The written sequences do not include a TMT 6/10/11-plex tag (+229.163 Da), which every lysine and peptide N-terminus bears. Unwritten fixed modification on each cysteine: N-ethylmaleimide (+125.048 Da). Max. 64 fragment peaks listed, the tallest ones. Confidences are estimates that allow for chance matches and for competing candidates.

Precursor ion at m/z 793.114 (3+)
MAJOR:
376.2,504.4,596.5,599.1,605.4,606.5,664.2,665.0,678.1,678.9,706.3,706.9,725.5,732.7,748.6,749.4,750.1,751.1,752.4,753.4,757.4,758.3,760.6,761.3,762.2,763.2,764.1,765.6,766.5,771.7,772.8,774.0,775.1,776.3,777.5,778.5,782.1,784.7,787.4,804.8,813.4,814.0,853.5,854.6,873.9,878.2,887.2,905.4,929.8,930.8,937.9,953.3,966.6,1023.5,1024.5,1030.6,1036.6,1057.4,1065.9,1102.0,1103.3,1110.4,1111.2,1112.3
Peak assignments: 376.2 = y1, 504.4 = y2, 596.5 = b5^2+, 605.4 = y3, 606.5 = y3 isotope, 678.1 = b6^2+, 706.3 = b7^2+, 752.4 = y4, 753.4 = y4 isotope, 763.2 = b8^2+, 787.4 = precursor-H2O^3+, 813.4 = b9^2+, 853.5 = y5, 854.6 = y5 isotope, 887.2 = b10^2+, 937.9 = b11^2+, 966.6 = y6, 1023.5 = y7
Candidates:
* YKVCNYGLTFTQK [confident]
Mods: only the fixed ones; Elemental formula: C102[13C]12H176N21[15N]3O28S; Share of listed intensity explained: 34%; Protein match: Non-selective voltage-gated ion channel VDAC3 (Vdac3, Q60931); Protein positions: 62-74

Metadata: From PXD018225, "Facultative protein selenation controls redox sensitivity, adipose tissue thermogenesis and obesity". The specimen is from Mus musculus. Protein cleavage by trypsin. MS/MS on LTQ Orbitrap Velos, fragmentation by CID. Expect fragment mass errors of up to 0.5 m/z.